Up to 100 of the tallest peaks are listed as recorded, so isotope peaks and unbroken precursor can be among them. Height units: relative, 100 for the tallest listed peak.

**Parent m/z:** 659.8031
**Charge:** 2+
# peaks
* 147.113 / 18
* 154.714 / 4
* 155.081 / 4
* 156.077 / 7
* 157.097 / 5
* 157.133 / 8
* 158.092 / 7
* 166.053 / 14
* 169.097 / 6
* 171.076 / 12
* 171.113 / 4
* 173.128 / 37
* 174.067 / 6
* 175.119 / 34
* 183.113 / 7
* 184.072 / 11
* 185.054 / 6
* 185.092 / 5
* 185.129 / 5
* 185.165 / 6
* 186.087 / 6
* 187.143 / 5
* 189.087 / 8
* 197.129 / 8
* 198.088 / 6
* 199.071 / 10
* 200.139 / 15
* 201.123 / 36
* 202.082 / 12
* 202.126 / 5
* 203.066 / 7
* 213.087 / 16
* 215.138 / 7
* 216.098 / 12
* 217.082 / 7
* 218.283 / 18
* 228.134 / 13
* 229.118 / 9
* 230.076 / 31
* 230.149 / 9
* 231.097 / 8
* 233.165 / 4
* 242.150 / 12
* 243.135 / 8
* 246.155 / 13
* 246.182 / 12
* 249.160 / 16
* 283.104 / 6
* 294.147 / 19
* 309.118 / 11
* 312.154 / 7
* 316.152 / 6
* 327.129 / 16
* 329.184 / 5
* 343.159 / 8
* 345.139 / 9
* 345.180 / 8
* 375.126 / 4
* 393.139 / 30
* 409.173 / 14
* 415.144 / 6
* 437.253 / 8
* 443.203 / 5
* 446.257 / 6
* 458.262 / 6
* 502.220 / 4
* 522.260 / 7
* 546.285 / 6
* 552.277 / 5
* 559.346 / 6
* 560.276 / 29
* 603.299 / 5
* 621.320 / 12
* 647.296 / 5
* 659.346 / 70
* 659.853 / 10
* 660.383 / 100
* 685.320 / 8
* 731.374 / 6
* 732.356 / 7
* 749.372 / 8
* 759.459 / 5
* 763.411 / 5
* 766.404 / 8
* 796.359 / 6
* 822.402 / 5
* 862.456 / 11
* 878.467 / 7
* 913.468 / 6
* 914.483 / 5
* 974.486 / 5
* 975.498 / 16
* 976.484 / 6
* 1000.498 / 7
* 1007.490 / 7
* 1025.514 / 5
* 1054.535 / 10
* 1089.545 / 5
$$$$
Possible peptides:
#1 NDYLQYLDM(ox)K, probability 0.99
Mods: oxidation on M9
Error: +0.4 ppm
Cleavages seen: 7 of 9
From protein: Little elongation complex subunit 2 (ICE2, Q659A1)
Measured neutral mass: 1317.592 Da
Explained peaks:
y1: 147.113
y2: 294.147
y3: 409.173
y4: 522.260
y5: 685.320
y5++: 343.159
b2: 230.076
b3: 393.139
y2-CH4SO: 230.149
y4-CH4SO: 458.262
y5-CH4SO: 621.320
y6-NH3: 796.359
b3-H2O: 375.126
a2: 202.082

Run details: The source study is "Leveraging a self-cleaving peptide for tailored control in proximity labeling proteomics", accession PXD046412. Sampled organism(s): Homo sapiens. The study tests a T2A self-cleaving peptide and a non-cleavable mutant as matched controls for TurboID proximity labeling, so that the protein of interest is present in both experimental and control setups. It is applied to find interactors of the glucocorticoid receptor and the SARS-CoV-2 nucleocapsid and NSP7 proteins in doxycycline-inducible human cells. The sample was digested using trypsin. Instrument for these spectra: Q Exactive HF. The software merged each recognised isotope cluster into one peak at charge 1.